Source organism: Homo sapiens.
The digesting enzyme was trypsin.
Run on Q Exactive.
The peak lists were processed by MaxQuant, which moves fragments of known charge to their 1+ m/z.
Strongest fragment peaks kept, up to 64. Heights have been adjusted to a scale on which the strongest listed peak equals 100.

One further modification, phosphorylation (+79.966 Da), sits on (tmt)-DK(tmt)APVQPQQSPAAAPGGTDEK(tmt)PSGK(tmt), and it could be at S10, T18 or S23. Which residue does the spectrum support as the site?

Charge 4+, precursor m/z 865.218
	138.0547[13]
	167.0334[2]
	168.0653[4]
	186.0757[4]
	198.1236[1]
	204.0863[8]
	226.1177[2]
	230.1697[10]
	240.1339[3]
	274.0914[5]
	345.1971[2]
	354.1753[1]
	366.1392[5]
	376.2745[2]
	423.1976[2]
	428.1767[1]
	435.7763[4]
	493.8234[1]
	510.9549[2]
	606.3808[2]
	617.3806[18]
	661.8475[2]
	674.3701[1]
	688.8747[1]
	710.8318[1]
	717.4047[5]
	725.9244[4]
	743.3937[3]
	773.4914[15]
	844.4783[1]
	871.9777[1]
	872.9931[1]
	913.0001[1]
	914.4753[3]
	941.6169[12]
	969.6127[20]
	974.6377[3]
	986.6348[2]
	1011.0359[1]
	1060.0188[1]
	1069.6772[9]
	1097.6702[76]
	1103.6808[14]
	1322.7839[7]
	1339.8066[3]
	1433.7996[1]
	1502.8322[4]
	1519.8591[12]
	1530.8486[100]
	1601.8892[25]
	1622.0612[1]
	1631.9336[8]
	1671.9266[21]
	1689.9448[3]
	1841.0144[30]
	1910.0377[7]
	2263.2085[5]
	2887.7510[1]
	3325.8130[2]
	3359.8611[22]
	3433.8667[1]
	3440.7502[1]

Judged by y11+ at 1530.8486, y12+ at 1601.8892 and y15+ at 1841.0144, the fit is to S10 and not to T18. Evidence: y11+ at 1530.8486, y12+ at 1601.8892 and y15+ at 1841.0144. Fits S10. Does not fit S23. The site of modification is S10; the peptide is (tmt)-DK(tmt)APVQPQQS(ph)PAAAPGGTDEK(tmt)PSGK(tmt).

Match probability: 0.99
Fragment matches:
ion	m/z
internal QP-CO	198.1236
internal QP	226.1177
intact tag	230.1697
internal PAA	240.1339
b1+	345.1971
internal QPQ	354.1753
y1+	376.2745
internal PGGTD	428.1767
b4++	435.7763
y11+++	510.9549
y4+	617.3806
y10++	717.4047
b9++	725.9244
b3+	773.4914
b12-H3PO4++	844.4783
a5+	941.6169
b5+	969.6127
y5+	974.6377
y17-NH3++	1060.0188
a6+	1069.6772
b6+	1097.6702
y6+	1103.6808
b8+	1322.7839
y10+	1433.7996
b10-H3PO4+	1519.8591
y11+	1530.8486
y12+	1601.8892
y15+	1841.0144
y16-H3PO4+	1910.0377
y19-H3PO4+	2263.2085